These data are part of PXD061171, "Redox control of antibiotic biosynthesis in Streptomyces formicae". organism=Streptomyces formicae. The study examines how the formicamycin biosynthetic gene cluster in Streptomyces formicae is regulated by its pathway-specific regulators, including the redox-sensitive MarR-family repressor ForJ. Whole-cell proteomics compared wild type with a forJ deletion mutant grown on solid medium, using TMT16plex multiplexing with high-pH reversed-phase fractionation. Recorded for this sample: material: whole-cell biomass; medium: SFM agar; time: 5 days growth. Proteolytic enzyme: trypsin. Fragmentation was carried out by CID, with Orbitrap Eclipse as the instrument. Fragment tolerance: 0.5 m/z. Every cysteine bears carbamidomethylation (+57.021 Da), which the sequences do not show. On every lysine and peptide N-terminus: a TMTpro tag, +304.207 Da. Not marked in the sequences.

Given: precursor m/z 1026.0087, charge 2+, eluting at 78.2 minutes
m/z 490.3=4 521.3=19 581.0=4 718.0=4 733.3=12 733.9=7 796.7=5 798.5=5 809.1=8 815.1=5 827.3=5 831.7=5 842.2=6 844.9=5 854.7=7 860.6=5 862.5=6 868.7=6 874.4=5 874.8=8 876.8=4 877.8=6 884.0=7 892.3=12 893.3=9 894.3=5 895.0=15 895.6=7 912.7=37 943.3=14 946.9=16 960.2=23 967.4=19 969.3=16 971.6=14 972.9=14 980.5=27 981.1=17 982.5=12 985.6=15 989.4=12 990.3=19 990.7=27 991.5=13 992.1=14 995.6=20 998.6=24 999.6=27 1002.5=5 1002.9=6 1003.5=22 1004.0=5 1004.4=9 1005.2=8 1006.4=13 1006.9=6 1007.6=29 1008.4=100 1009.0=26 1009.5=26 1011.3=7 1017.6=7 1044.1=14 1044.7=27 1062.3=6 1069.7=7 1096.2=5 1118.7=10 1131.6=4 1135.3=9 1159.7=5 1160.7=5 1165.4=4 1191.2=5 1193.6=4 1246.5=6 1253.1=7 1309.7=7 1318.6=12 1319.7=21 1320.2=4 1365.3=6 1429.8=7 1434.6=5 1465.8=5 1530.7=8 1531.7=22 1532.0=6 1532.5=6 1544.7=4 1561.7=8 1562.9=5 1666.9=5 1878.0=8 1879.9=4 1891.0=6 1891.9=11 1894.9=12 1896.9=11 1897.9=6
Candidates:
- SEPDAELLSSLDEEGR (0.90)
Molecular formula: C79[13C]7H140N20[15N]2O35 | Calculated monoisotopic mass: 2050.0027 Da | Error: +0.1 ppm | Explained intensity: 10% | Protein's organism: Streptomyces formicae | Residues the ladder does not order: S1-E2, P3-D4, A5-E6, S10-D12, E13-R16
Explained peaks:
m/z 490.3: y4
m/z 521.3: b2
m/z 733.3: b4
m/z 874.4: y8-H2O
m/z 892.3: y8
m/z 893.3: y8 isotope
m/z 1118.7: y10
m/z 1131.6: a8
m/z 1159.7: b8
m/z 1246.5: b9
m/z 1318.6: y12
m/z 1530.7: y14
m/z 1561.7: b12
m/z 1562.9: b12 isotope